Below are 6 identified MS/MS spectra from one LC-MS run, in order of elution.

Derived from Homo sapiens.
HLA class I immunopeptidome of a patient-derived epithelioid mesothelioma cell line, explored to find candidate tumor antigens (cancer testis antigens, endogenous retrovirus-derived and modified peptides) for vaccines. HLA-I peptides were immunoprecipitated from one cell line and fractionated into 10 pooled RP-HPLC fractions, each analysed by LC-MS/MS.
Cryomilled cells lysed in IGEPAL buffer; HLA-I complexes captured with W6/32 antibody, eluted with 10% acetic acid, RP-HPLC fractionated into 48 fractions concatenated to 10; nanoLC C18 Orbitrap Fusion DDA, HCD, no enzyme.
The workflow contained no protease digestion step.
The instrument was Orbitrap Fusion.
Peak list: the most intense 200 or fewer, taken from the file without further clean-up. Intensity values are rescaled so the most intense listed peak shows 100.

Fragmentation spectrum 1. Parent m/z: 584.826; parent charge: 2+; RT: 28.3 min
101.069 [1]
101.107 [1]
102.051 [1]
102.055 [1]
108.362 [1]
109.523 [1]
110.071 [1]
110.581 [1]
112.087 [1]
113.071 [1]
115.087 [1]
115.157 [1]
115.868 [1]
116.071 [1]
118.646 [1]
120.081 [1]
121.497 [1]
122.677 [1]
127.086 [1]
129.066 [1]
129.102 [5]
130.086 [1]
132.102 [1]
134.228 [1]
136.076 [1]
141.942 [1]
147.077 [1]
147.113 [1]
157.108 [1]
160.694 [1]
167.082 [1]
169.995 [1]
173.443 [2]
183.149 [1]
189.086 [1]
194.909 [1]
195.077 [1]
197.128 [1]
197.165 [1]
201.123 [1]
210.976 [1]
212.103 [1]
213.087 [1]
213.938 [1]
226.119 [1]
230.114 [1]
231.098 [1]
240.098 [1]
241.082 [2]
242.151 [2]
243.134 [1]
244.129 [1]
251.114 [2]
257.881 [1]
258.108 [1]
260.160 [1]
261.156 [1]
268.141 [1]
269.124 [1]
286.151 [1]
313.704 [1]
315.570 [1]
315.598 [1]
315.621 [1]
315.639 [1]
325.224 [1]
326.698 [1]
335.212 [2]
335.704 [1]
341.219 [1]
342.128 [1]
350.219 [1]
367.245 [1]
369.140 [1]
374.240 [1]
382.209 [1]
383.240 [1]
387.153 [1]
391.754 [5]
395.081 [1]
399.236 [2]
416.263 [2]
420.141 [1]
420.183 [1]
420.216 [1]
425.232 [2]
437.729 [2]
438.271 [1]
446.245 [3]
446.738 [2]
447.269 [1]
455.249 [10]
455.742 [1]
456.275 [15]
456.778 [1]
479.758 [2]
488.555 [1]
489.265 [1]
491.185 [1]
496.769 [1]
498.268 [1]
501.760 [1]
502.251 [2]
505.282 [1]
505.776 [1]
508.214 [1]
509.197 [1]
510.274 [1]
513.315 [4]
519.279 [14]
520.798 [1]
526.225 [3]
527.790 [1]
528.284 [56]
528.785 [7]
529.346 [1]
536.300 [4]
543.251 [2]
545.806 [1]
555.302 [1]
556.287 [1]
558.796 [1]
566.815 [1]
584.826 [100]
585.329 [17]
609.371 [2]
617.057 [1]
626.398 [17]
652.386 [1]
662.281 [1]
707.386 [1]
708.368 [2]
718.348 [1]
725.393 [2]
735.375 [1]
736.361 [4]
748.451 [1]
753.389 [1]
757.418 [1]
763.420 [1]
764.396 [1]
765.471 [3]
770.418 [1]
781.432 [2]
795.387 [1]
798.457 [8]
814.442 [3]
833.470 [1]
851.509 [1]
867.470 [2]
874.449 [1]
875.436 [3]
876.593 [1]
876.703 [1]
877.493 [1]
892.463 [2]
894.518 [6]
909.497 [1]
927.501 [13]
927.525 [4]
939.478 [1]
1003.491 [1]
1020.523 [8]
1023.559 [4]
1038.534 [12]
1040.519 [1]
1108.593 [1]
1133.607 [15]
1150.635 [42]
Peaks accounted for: 132.102 = y(1), 260.160 = y(2), 416.263 = y(3), 529.346 = y(4), 626.398 = y(5), 313.704 = y(5)++, 391.754 = y(6)++, 456.275 = y(7)++, 520.798 = y(8)++, 258.108 = b(2), 387.153 = b(3), 543.251 = b(4), 753.389 = b(6), 909.497 = b(7), 455.249 = b(7)++, 519.279 = b(8)++, 242.151 = y(2)-H2O, 243.134 = y(2)-NH3, 399.236 = y(3)-NH3, 609.371 = y(5)-NH3, 765.471 = y(6)-NH3, 383.240 = y(6)-NH3++, 894.518 = y(7)-NH3, 447.269 = y(7)-H2O++, 1023.559 = y(8)-NH3, 240.098 = b(2)-H2O, 241.082 = b(2)-NH3, 369.140 = b(3)-H2O, 526.225 = b(4)-NH3, 735.375 = b(6)-H2O, 736.361 = b(6)-NH3, 892.463 = b(7)-NH3, 446.245 = b(7)-H2O++, 446.738 = b(7)-NH3++, 1020.523 = b(8)-NH3, 510.274 = b(8)-H2O++, 230.114 = a(2), 725.393 = a(6), 584.826 = precursor++, 367.245 = internal-RPI, 102.055 = imm(E), 112.087 = imm(R-NH3), 456.778 = y(7)++ isotope, 585.329 = precursor++ isotope
Proposed peptides: {"QEERPIRQI": "confident"}
Modified residues: none
Elemental formula: C49H85N17O16
From protein: Eukaryotic translation initiation factor 3 subunit K (EIF3K, Q9UBQ5)
Species: Homo sapiens

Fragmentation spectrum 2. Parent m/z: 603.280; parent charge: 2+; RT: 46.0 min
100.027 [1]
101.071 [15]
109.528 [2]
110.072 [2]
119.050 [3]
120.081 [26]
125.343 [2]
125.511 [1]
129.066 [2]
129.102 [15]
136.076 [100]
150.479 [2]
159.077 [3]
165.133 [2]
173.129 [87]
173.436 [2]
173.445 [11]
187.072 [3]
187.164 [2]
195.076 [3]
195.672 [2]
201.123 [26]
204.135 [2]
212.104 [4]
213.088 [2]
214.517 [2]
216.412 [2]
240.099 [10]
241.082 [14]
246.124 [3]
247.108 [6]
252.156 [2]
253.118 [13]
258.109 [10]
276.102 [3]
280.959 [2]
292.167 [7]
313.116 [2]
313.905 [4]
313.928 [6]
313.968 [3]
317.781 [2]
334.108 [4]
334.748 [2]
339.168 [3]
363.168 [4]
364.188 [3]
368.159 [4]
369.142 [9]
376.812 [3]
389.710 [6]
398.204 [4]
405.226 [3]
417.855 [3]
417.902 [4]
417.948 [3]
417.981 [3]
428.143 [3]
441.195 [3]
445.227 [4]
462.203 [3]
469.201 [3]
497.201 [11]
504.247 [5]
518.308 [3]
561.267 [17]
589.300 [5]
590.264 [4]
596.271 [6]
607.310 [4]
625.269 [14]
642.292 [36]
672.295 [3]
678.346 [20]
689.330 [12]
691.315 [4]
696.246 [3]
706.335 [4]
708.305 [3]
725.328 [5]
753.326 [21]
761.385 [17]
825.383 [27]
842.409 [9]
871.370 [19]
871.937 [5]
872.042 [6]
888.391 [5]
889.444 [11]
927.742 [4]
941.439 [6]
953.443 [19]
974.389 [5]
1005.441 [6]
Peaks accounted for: 253.118 = y(2), 1005.441 = y(8), 201.123 = b(2), 364.188 = b(3), 607.310 = b(5), 678.346 = b(6), 825.383 = b(7), 953.443 = b(8), 363.168 = y(3)-H2O, 941.439 = y(8)-CH4SO, 589.300 = b(5)-H2O, 761.385 = b(7)-CH4SO, 889.444 = b(8)-CH4SO, 173.129 = a(2), 334.108 = internal-DAM(ox), 462.203 = internal-KDAM(ox), 101.071 = imm(Q), 136.076 = imm(Y)
Proposed peptides: {"SLYKDAM(ox)QYA": "confident"}
Modified residues: oxidation on M7
Elemental formula: C53H80N12O18S
From protein: Clathrin heavy chain 1 (CLTC, Q00610)
Species: Homo sapiens

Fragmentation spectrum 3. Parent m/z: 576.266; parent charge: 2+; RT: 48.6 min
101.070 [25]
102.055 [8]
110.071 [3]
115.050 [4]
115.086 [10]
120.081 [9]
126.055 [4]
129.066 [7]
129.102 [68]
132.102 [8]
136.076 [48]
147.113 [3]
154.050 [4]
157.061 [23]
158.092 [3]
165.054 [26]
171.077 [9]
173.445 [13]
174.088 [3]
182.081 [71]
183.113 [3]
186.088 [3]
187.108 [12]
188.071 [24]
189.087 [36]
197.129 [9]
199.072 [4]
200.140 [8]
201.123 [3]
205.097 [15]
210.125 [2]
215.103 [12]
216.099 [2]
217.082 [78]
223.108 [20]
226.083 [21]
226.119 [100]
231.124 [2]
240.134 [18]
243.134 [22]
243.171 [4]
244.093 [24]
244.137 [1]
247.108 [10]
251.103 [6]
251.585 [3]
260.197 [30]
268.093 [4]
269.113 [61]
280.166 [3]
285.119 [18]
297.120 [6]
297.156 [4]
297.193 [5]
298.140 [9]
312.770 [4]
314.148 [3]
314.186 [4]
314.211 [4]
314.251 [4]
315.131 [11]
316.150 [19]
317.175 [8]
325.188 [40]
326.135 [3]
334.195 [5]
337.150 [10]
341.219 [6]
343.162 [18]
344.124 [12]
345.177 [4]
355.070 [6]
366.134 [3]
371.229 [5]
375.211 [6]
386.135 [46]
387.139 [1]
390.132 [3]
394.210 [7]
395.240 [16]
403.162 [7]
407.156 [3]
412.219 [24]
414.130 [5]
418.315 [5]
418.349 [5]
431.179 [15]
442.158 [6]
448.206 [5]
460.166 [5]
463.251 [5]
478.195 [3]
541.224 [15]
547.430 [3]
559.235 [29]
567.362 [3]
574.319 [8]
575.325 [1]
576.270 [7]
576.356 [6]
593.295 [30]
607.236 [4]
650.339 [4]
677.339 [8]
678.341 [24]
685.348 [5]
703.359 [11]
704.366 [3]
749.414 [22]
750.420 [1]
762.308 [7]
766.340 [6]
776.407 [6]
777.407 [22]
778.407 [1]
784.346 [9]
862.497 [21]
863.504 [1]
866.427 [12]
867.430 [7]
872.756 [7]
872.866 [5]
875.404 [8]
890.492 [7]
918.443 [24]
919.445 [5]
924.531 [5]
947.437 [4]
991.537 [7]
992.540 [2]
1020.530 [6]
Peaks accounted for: 182.081 = y(1), 269.113 = y(2), 593.295 = y(5), 217.082 = b(2), 316.150 = b(3), 431.179 = b(4), 559.235 = b(5), 784.346 = b(7), 251.103 = y(2)-H2O, 199.072 = b(2)-H2O, 298.140 = b(3)-H2O, 541.224 = b(5)-H2O, 766.340 = b(7)-H2O, 189.087 = a(2), 325.188 = internal-PQV, 343.162 = internal-VDQ, 412.219 = internal-PQVS, 101.070 = imm(Q), 102.055 = imm(E), 136.076 = imm(Y)
Proposed peptides: {"SEVDQPQVSY": "confident"}
Modified residues: none
Elemental formula: C49H74N12O20
From protein: DBF4-type zinc finger-containing protein 2 (ZDBF2, Q9HCK1)
Species: Homo sapiens

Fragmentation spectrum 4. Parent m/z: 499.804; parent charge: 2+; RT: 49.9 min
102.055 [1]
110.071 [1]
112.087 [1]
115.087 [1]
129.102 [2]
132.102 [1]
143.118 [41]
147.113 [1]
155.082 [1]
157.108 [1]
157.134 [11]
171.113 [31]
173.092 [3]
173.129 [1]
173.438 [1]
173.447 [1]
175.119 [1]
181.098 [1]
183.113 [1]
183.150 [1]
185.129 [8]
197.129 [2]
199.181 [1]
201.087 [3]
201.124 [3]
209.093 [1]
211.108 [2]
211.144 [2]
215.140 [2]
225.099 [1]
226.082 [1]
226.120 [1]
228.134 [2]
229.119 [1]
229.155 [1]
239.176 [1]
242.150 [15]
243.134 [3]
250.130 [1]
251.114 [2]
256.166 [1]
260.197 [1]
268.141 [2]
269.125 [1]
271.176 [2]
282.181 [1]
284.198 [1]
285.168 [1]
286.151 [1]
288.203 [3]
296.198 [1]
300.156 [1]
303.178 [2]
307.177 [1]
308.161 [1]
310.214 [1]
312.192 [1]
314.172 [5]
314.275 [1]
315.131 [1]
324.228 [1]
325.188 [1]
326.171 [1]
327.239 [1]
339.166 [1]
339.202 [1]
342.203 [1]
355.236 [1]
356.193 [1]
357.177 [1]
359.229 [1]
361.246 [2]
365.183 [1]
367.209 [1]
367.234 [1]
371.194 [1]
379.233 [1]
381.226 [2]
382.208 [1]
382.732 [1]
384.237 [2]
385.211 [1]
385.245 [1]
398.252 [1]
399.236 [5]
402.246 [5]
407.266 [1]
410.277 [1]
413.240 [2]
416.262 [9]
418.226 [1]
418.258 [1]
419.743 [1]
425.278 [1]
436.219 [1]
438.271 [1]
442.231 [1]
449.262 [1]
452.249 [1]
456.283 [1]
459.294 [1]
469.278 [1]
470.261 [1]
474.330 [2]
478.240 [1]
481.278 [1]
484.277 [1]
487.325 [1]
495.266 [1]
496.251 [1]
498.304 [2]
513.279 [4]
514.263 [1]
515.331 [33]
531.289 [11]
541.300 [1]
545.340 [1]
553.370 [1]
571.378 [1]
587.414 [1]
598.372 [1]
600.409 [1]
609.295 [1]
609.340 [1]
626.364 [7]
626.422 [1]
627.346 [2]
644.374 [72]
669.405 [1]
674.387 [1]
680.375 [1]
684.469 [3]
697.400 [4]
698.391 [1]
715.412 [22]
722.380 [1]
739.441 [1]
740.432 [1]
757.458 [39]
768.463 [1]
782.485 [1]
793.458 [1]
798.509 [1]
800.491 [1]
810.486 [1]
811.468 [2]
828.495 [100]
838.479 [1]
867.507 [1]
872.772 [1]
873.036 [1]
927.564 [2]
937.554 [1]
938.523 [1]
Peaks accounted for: 132.102 = y(1), 288.203 = y(2), 416.262 = y(3), 515.331 = y(4), 644.374 = y(5), 757.458 = y(6), 379.233 = y(6)++, 828.495 = y(7), 927.564 = y(8), 171.113 = b(2), 242.150 = b(3), 355.236 = b(4), 484.277 = b(5), 867.507 = b(8), 271.176 = y(2)-NH3, 398.252 = y(3)-H2O, 399.236 = y(3)-NH3, 626.364 = y(5)-H2O, 627.346 = y(5)-NH3, 739.441 = y(6)-H2O, 740.432 = y(6)-NH3, 810.486 = y(7)-H2O, 811.468 = y(7)-NH3, 143.118 = a(2), 327.239 = a(4), 456.283 = a(5), 157.134 = internal-AL-CO, 185.129 = internal-AL, 201.124 = internal-EV-CO, 211.108 = internal-EV-H2O, 215.140 = internal-LE-CO, 228.134 = internal-VQ, 229.119 = internal-EV, 243.134 = internal-LE, 284.198 = internal-VAL, 285.168 = internal-QR, 314.172 = internal-ALE, 339.166 = internal-EVQ-H2O, 342.203 = internal-LEV, 357.177 = internal-EVQ, 384.237 = internal-VQR, 413.240 = internal-VALE, 470.261 = internal-LEVQ, 513.279 = internal-EVQR, 102.055 = imm(E), 112.087 = imm(R-NH3)
Proposed peptides: {"AVALEVQRL": "confident"}
Modified residues: none
Elemental formula: C44H79N13O13
From protein: Eukaryotic elongation factor 2 kinase (EEF2K, O00418)
Species: Homo sapiens

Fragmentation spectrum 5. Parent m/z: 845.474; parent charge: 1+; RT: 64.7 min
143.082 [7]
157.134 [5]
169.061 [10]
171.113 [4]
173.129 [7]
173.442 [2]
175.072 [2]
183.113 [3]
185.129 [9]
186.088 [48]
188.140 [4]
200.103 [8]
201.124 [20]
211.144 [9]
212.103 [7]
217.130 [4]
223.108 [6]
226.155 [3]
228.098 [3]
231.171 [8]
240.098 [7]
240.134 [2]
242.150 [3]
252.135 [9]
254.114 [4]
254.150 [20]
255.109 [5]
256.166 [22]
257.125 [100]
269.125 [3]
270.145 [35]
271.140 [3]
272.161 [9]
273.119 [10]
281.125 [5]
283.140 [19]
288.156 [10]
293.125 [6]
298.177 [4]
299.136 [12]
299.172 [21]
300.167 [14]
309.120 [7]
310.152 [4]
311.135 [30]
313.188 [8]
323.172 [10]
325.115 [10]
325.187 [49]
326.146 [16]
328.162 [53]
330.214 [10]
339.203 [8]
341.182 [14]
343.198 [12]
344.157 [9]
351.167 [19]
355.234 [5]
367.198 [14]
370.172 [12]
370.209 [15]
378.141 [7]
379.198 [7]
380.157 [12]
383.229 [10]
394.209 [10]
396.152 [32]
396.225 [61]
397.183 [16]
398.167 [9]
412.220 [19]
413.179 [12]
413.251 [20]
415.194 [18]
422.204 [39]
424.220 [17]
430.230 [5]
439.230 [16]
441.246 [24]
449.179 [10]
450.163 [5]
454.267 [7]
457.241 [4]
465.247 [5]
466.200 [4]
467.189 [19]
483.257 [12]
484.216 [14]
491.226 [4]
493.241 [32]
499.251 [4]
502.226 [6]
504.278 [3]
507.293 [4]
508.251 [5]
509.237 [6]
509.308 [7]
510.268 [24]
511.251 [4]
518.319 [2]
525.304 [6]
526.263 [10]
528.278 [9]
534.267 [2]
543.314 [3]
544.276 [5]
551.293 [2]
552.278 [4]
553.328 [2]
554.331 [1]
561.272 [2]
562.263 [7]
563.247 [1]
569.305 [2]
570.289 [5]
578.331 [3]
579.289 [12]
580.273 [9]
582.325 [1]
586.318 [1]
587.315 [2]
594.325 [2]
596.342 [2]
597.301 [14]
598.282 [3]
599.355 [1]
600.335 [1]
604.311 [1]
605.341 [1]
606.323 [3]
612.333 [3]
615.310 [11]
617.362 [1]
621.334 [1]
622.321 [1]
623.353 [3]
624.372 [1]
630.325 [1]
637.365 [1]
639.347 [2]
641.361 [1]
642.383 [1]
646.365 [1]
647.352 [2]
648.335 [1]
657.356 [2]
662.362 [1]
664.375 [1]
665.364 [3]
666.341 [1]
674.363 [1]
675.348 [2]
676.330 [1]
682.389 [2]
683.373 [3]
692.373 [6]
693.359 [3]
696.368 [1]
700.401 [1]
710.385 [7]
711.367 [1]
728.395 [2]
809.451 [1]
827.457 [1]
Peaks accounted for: 231.171 = y(2), 518.319 = y(5), 186.088 = b(2), 257.125 = b(3), 328.162 = b(4), 441.246 = b(5), 528.278 = b(6), 615.310 = b(7), 728.395 = b(8), 642.383 = y(7)-H2O, 310.152 = b(4)-H2O, 311.135 = b(4)-NH3, 424.220 = b(5)-NH3, 510.268 = b(6)-H2O, 511.251 = b(6)-NH3, 597.301 = b(7)-H2O, 598.282 = b(7)-NH3, 710.385 = b(8)-H2O, 711.367 = b(8)-NH3, 300.167 = a(4), 413.251 = a(5), 587.315 = a(7), 700.401 = a(8), 827.457 = precursor-H2O, 254.150 = internal-ALS-H2O, 256.166 = internal-AAL, 270.145 = internal-LSS-H2O, 271.140 = internal-QAA, 272.161 = internal-ALS, 288.156 = internal-LSS, 343.198 = internal-AALS
Proposed peptides: {"GQAALSSLV": "confident"}
Modified residues: none
Elemental formula: C36H64N10O13
From protein: Myocyte-specific enhancer factor 2A (MEF2A, Q02078)
Species: Homo sapiens

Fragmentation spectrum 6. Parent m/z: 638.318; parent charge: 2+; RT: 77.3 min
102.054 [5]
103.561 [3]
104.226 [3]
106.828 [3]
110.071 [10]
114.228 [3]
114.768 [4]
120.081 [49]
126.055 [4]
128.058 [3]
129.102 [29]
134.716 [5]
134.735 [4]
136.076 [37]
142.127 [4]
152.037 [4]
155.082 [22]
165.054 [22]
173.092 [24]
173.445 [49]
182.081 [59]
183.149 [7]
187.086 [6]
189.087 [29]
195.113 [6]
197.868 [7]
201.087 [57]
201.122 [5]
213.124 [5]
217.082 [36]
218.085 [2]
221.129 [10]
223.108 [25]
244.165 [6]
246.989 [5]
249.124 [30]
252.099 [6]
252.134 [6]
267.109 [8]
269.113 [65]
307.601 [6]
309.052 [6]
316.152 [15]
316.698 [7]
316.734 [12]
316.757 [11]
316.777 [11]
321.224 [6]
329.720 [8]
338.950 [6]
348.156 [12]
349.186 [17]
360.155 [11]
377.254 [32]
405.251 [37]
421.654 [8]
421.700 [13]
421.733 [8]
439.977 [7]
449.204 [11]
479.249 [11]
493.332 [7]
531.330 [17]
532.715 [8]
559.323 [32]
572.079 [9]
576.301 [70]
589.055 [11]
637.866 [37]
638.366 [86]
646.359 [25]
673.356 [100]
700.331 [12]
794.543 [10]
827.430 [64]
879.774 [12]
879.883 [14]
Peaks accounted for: 182.081 = y(1), 269.113 = y(2), 479.249 = y(4), 576.301 = y(5), 673.356 = y(6), 827.430 = y(8), 201.087 = b(2), 348.156 = b(3), 449.204 = b(4), 700.331 = b(7), 173.092 = a(2), 155.082 = internal-PG, 195.113 = internal-PP, 201.122 = internal-IS, 221.129 = internal-FT-CO, 249.124 = internal-FT, 252.134 = internal-PGP, 349.186 = internal-PGPP, 405.251 = internal-PPPI, 559.323 = internal-PGPPPI, 102.054 = imm(E), 120.081 = imm(F), 136.076 = imm(Y)
Proposed peptides: {"AEFTPGPPPISY": "confident"}
Modified residues: none
Elemental formula: C61H86N12O18
From protein: Zinc finger MIZ domain-containing protein 2 (ZMIZ2, Q8NF64)
Species: Homo sapiens